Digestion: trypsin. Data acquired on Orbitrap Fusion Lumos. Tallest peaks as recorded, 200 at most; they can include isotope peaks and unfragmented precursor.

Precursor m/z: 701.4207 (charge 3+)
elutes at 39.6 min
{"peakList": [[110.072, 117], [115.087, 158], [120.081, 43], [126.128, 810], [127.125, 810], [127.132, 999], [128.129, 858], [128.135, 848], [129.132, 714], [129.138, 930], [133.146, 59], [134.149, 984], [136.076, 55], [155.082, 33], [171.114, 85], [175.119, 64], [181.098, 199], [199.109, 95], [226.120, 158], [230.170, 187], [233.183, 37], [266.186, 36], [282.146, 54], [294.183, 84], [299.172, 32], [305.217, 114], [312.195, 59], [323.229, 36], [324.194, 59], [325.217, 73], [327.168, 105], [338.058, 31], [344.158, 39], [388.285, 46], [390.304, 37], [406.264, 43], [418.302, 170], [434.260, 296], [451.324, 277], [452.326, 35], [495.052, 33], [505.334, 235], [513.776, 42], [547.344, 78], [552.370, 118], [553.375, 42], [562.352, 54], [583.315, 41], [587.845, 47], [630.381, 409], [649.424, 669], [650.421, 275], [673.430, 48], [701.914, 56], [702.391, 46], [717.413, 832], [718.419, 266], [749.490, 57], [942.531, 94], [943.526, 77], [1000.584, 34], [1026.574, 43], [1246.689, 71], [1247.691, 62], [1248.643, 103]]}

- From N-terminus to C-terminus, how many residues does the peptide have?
  14 amino acid residues.

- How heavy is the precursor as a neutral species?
  The expression (m/z − 1.00728) × 3 evaluates to 2101.240 Da.

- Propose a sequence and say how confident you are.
  [TMTpro]-LSPDPQTPTLVPTK[TMTpro]
Match probability: 99%

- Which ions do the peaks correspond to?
  126.128 (reporter); 127.125 (reporter); 127.132 (reporter); 128.129 (reporter); 128.135 (reporter); 129.132 (reporter); 129.138 (reporter); 133.146 (reporter); 134.149 (reporter); 171.114 (TP-CO internal); 181.098 (TP-H2O internal); 199.109 (TP internal); 226.120 (PQ internal); 294.183 (PTL-H2O internal); 305.217 (cleaved tag); 312.195 (PTL internal); 325.217 (y3^2+); 327.168 (PQT internal); 390.304 (a1); 418.302 (b1); 451.324 (y1); 452.326 (y1 iso1); 505.334 (b2); 552.370 (y2); 553.375 (y2 iso1); 649.424 (y3); 650.421 (y3 iso1); 717.413 (b4); 718.419 (b4 iso1); 942.531 (b6); 943.526 (b6 iso1)